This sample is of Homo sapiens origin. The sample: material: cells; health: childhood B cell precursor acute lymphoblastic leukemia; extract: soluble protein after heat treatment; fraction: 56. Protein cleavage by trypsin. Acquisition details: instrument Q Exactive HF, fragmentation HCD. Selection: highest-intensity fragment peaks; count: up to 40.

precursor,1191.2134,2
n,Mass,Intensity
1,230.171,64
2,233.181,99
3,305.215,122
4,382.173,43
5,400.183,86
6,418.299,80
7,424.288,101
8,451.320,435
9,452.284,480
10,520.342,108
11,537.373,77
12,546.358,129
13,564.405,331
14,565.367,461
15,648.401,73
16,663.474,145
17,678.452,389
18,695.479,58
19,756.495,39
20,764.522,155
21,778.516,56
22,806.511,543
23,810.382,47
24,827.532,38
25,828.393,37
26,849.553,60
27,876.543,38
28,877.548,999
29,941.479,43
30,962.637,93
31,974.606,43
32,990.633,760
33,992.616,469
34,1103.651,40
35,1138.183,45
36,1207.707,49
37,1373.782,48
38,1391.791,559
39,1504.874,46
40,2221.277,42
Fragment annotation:
451.320	y1 +K(tmtpro)
564.405	y2 +L
663.474	y3 +V
764.522	y4 +T
992.616	y6 +PM
1207.707	y8 +SQ
1391.791	y10 +PS
1504.874	y11 +I
452.284	b1 +(tmtpro)-F
565.367	b2 +I
678.452	b3 +L
806.511	b4 +Q
877.548	b5 +A
990.633	b6 +I
974.606	y6-H2O
1103.651	y7-NH3
1373.782	y10-H2O
424.288	a1
537.373	a2
778.516	a4
849.553	a5
962.637	a6
400.183	internal PSSQ
305.215	tag ion
Proposed peptide: (tmtpro)-FILQAIPSSQPMTVLK(tmtpro)
Chance of being right: 0.99
Alternatives: none
Formula: C98[13C]14H187N21[15N]4O28S
Monoisotopic mass: 2380.4049 Da
Mass error: +3.1 ppm
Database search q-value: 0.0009
Residues the ladder does not order: P7-S8, S9-Q10, P11-M12